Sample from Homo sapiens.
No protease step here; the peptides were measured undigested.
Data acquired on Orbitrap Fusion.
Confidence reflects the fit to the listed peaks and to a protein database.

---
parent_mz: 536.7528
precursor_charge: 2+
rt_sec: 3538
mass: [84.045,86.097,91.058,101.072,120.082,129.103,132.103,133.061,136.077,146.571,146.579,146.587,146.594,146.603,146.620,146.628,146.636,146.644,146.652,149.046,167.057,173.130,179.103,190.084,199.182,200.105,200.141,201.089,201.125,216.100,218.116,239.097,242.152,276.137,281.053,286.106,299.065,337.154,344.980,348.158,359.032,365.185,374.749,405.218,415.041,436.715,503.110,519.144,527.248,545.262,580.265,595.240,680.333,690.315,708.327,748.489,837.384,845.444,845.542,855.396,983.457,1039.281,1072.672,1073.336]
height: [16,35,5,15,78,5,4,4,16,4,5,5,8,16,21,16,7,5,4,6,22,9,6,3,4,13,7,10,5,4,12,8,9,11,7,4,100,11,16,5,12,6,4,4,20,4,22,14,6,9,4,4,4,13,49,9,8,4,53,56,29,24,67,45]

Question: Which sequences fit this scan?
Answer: IQSSEYFQA (99%)

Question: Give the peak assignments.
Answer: imm E-H2O 84.045, imm L/I 86.097, imm Q 101.072, imm F 120.082, imm Y 136.077, y2-H2O 200.105, y2-NH3 201.089, y2 218.116, b2 242.152, y3-NH3 348.158, y3 365.185, b5-H2O 527.248, b5 545.262, a6 680.333, b6-H2O 690.315, b6 708.327, b7-H2O 837.384, b7 855.396, b8 983.457

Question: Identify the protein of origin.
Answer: DNA-dependent protein kinase catalytic subunit (PRKDC, P78527), residues 2294 to 2302.

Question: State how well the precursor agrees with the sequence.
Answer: The calculated m/z equals 536.7509; accordingly, the error equals +3.5 ppm.

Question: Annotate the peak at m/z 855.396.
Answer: The peak at m/z 855.396 belongs to b7, i.e. the first 7 residues (IQSSEYF), charge 1+.